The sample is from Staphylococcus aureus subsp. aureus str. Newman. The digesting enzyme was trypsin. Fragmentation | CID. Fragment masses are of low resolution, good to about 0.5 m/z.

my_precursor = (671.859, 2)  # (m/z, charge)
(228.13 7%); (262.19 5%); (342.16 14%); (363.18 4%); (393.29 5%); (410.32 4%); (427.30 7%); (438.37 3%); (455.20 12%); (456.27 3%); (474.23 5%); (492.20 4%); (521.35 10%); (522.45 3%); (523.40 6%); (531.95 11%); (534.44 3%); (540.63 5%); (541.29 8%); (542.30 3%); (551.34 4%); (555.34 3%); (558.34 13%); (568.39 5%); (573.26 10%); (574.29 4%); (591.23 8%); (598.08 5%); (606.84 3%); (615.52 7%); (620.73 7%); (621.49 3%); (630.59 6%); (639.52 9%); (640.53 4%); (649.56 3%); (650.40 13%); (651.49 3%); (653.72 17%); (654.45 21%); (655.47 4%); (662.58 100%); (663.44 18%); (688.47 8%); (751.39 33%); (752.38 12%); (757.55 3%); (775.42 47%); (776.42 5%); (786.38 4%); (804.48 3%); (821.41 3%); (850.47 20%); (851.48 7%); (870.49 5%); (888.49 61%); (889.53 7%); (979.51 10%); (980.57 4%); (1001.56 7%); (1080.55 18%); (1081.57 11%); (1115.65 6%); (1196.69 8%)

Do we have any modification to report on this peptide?
No modification to report.

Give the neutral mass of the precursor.
Taking the proton mass 1.00728 off the m/z and then multiplying by 2 gives 1341.703 Da.

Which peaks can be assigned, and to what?
541.29 y4
688.47 y5 +F
775.42 y6 +S
888.49 y7 +I
1001.56 y8 +I
1115.65 y9 +N
558.34 y9^2
615.52 y10^2 +N
228.13 b2 +LN
342.16 b3 +N
455.20 b4 +I
568.39 b5 +I
1196.69 b10
870.49 y7-H2O
438.37 b4-NH3
551.34 b5-NH3
427.30 a4
662.58 p-H2O^2
456.27 b4+i
542.30 y4+i
776.42 y6+i
889.53 y7+i

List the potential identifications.
LNNIISFEQHK (99%)

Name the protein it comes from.
Demethylmenaquinone methyltransferase (menG, A6QH20), residues 25 to 35.

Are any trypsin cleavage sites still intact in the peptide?
No, none.